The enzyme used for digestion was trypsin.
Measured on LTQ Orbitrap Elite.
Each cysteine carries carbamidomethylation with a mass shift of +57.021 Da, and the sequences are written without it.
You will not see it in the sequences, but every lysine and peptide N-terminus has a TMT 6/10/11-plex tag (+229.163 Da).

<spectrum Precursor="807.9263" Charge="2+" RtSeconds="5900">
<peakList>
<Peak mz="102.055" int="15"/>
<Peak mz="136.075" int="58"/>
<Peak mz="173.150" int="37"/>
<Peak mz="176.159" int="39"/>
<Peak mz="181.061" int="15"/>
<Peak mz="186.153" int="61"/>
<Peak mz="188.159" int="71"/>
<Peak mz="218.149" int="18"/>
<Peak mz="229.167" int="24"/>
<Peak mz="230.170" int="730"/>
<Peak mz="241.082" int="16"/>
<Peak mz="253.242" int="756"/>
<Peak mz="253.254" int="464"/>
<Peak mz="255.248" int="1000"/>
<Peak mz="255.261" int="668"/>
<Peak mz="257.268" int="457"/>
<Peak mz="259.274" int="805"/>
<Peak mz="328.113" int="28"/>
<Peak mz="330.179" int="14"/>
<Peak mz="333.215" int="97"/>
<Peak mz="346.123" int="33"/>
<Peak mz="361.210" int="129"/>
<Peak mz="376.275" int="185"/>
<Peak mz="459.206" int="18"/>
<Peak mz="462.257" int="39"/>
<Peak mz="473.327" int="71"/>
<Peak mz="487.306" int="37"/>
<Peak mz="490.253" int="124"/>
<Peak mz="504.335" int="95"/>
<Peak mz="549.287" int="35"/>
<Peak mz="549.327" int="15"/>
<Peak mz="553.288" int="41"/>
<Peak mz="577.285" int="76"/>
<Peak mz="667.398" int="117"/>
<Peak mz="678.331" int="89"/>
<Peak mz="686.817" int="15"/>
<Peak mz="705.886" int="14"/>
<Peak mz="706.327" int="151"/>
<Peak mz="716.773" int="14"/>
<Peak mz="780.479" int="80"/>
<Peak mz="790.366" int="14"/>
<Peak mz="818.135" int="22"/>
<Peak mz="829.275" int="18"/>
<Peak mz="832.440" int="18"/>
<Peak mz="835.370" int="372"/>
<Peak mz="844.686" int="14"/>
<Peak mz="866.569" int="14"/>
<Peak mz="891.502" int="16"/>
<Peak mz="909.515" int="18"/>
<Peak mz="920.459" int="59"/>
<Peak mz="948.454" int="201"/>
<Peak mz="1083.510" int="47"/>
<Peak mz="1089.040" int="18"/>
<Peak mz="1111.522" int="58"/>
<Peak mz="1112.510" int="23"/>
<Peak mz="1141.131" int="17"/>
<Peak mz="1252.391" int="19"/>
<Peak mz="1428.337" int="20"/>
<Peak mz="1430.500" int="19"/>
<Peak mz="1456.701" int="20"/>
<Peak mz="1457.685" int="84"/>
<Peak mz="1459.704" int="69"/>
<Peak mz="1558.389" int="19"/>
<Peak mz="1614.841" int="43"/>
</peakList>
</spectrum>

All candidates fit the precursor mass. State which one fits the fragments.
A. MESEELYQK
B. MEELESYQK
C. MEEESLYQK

The answer is A, MESEELYQK.

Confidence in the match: very high, 99%
Fragment matches:
m/z 102.055: imm(E)
m/z 136.075: imm(Y)
m/z 230.170: cleaved tag
m/z 328.113: int ESE-H2O
m/z 333.215: a1
m/z 346.123: int ESE
m/z 361.210: b1
m/z 376.275: y1
m/z 459.206: int SEEL
m/z 462.257: a2
m/z 487.306: y2-NH3
m/z 490.253: b2
m/z 504.335: y2
m/z 549.287: a3
m/z 577.285: b3
m/z 667.398: y3
m/z 678.331: a4
m/z 706.327: b4
m/z 780.479: y4
m/z 835.370: b5
m/z 920.459: a6
m/z 948.454: b6
m/z 1111.522: b7
m/z 1614.841: precursor